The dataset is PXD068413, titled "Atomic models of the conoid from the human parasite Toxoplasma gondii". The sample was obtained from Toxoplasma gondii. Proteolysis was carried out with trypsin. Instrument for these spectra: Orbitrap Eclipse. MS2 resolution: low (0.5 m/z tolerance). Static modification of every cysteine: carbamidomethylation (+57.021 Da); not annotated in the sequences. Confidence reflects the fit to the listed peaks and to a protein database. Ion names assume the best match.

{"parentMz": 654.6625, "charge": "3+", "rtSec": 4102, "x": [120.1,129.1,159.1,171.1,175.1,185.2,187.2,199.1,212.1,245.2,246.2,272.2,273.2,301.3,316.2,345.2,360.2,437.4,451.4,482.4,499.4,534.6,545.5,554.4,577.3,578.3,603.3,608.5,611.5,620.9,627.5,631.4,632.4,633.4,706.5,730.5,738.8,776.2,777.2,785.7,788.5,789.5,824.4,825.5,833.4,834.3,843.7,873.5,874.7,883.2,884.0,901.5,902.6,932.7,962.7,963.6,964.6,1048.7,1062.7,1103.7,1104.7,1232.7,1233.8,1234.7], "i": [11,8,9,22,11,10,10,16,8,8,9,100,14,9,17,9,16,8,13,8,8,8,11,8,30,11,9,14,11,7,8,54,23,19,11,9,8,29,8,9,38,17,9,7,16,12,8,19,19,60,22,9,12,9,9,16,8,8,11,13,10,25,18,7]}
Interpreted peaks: 175.1 [y1 +R] | 272.2 [y2 +P] | 631.4 [y5 +PFD] | 316.2 [y5++] | 730.5 [y6 +V] | 577.3 [b5] | 901.5 [b8 +PNL] | 451.4 [b8++] | 1103.7 [b10 +SD] | 1232.7 [b11 +E] | 129.1 [a1 or b2++] | 788.5 [b14++ or b7] | 120.1 [imm. F] | 578.3 [b5 isotope] | 632.4 [y5 isotope] | 1104.7 [b10 isotope] | 1233.8 [b11 isotope]
Candidate: RVFSSPNLSDEVPFDPR 99%
Chemical formula: C87H132N24O28 | Mass error: +0.7 ppm | Matched intensity: 40% | Measured neutral mass: 1960.966 Da | Residues whose order the peaks leave open: R1-S5, P6-L8, S9-D10, P13-D15